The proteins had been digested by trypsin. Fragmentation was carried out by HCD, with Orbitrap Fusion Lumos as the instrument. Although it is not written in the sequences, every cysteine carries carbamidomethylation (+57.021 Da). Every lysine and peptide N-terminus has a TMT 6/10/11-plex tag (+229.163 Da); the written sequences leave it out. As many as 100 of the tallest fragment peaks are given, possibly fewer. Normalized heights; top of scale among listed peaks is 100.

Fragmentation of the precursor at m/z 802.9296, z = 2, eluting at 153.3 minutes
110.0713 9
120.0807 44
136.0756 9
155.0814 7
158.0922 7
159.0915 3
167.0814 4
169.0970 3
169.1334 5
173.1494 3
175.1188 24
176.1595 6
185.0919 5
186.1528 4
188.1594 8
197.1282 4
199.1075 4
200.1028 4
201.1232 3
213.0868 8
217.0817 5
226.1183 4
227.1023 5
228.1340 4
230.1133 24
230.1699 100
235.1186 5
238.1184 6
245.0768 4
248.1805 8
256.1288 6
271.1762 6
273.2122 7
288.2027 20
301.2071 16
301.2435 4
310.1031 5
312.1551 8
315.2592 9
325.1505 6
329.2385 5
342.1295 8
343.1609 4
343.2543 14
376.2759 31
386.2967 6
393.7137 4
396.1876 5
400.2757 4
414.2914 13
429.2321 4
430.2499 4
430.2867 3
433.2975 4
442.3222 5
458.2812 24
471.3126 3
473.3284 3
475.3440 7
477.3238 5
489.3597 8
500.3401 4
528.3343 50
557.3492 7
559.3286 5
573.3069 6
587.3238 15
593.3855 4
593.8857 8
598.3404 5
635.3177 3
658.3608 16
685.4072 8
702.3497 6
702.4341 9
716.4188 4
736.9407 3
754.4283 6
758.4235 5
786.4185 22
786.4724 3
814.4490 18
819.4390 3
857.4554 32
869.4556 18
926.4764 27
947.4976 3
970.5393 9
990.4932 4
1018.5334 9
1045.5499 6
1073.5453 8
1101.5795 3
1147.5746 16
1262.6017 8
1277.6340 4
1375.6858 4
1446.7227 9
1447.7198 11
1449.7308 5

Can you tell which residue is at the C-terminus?
Arginine, symbol R.

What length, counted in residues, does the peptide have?
The peptide is 12 residues long.

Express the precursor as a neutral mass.
M = (m/z − 1.00728) × 2 = 1603.845 Da.

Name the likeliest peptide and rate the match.
LDEAQAIMSELR 99%

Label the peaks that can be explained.
158.0922 = y1-NH3, 175.1188 = y1, 230.1699 = whole tag, 271.1762 = y2-NH3, 288.2027 = y2, 315.2592 = a1, 343.2543 = b1, 430.2867 = a2, 458.2812 = b2, 559.3286 = a3, 587.3238 = b3, 635.3177 = y5, 658.3608 = b4, 758.4235 = a5, 786.4185 = b5, 819.4390 = y7, 857.4554 = b6, 947.4976 = y8, 970.5393 = b7, 1018.5334 = y9, 1101.5795 = b8, 1147.5746 = y10, 1262.6017 = y11

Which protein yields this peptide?
C2 domain-containing protein (A0A8D0QGC3), residues 140 to 151 (other genes whose proteins hold it: 3).

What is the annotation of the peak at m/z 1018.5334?
m/z 1018.5334 is y9: the last 9 residues (AQAIMSELR), charge 1+.

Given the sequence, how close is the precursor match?
Theory gives m/z 802.9294; the error is then +0.2 ppm.

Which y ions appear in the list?
y1, y2, y5, y7, y8, y9, y10 and y11.